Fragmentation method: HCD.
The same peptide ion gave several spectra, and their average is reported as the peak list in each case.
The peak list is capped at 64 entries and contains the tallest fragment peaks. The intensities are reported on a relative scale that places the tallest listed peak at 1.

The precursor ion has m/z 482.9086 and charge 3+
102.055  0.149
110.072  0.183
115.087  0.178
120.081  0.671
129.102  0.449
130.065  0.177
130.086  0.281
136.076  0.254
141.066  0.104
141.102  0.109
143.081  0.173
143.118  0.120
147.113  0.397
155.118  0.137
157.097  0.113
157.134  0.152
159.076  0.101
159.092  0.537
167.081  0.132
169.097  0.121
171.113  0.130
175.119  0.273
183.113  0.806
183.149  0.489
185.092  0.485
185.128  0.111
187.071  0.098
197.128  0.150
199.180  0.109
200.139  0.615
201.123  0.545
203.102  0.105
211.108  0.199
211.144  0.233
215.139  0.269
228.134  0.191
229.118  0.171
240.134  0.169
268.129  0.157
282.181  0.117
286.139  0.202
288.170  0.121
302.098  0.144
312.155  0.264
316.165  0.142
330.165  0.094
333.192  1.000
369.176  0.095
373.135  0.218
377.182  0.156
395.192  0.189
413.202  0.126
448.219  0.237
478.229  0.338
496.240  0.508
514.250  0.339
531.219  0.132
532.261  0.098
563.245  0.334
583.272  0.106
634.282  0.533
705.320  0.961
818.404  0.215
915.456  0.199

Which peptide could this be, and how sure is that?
{"EVTTTPLAADDWK": 0.99}

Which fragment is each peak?
102.055 a_1+
115.087 internal AA-CO
129.102 y_1-H2O+
130.086 y_1-NH3+
143.081 internal AA
147.113 y_1+
157.134 internal LA-CO
159.076 internal AD-CO
159.092 imm(W)
183.149 internal PL-CO
185.092 internal TT-H2O
185.128 internal LA
187.071 internal AD
201.123 a_2+
203.102 internal TT
211.108 b_2-H2O+
211.144 internal PL
229.118 b_2+
282.181 internal PLA
302.098 internal ADD
312.155 b_3-H2O+
316.165 y_2-NH3+
330.165 b_3+
333.192 y_2+
373.135 internal AADD
413.202 b_4-H2O+
448.219 y_3+
514.250 b_5-H2O+
532.261 b_5+
563.245 y_4+
583.272 internal PLAADD
634.282 y_5+
705.320 y_6+
818.404 y_7+
915.456 y_8+